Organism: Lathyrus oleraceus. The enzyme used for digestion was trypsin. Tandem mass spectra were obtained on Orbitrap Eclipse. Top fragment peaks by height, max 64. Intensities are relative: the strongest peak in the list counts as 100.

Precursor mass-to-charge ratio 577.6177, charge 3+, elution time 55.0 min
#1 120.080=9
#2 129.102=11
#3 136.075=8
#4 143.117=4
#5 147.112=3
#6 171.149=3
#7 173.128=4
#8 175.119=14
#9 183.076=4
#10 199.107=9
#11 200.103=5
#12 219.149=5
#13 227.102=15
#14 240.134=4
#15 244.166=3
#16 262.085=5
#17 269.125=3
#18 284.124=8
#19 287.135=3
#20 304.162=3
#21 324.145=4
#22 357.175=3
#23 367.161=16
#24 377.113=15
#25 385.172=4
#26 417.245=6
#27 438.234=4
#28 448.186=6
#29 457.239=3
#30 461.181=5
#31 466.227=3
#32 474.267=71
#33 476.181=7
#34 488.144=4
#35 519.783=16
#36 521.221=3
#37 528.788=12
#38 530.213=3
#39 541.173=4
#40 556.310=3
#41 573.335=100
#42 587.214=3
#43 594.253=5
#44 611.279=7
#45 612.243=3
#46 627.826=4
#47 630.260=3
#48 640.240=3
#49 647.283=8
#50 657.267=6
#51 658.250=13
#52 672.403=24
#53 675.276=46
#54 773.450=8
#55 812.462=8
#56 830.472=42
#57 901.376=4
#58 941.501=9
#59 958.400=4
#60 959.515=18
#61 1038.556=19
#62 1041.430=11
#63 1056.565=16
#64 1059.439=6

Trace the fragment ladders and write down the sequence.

Taking the precursor at m/z 577.6177 with its charge of 3+, we get a neutral mass of 1729.831 Da.

The y series is read from the C-terminus and starts from water plus a proton (19.018):
y1 175.119: +156.101 = R
y2 304.162: +129.043 = E
y3 417.245: +113.083 = L/I
y4 474.267: +57.022 = G
y5 573.335: +99.068 = V
y6 672.403: +99.068 = V
y7 773.450: +101.047 = T
y8 830.472: +57.022 = G
y9 959.515: +129.043 = E
y10 1056.565: +97.050 = P
Step from the last y ion to MH+: 674.27 = a gap, left open

b-ion series, N-terminus onward, starting at 1.007 (a proton):
b2 200.103: +199.096 = possibly A + Q (order not shown)
b4 461.181: +261.078 = possibly C(+57.02) + T, or M(+15.99) + N (order not shown)
b6 675.276: +214.095 = possibly D + V (order not shown)
b8 901.376: +226.100 = possibly E + P (order not shown)
b9 958.400: +57.024 = G
b10 1059.439: +101.039 = T

Putting the steps together: (199.096 Da)(261.078 Da)(214.095 Da)PEGTVVGLER. This is not a full sequence. Each L may be isoleucine.

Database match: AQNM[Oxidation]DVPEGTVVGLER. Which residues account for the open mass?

AQ accounts for the 199.096 gap (calc. 199.096).
NM[Oxidation] accounts for the 261.078 gap (calc. 261.078).
DV accounts for the 214.095 gap (calc. 214.095).
The peptide's calculated mass is 1729.830 Da.

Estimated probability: 99%
Assignments: {"y1": 175.119, "b2-NH3": 183.076, "int(PE-CO)": 199.107, "b2": 200.103, "int(PE)": 227.102, "int(NM[Oxidation])": 262.085, "int(PEG)": 284.124, "y2-NH3": 287.135, "y2": 304.162, "int(NM[Oxidation]D)": 377.113, "int(PEGT)": 385.172, "y3": 417.245, "y4-NH3": 457.239, "b4": 461.181, "y4": 474.267, "int(NM[Oxidation]DV)": 476.181, "y10-H2O 2+": 519.783, "y10 2+": 528.788, "y5-NH3": 556.310, "y5": 573.335, "b6-CH4SO": 611.279, "a6": 647.283, "b6-H2O": 657.267, "b6-NH3": 658.250, "y6": 672.403, "b6": 675.276, "y7": 773.450, "y8-H2O": 812.462, "y8": 830.472, "b8": 901.376, "y9-H2O": 941.501, "b9": 958.400, "y9": 959.515, "y10-H2O": 1038.556, "b10-H2O": 1041.430, "y10": 1056.565, "b10": 1059.439}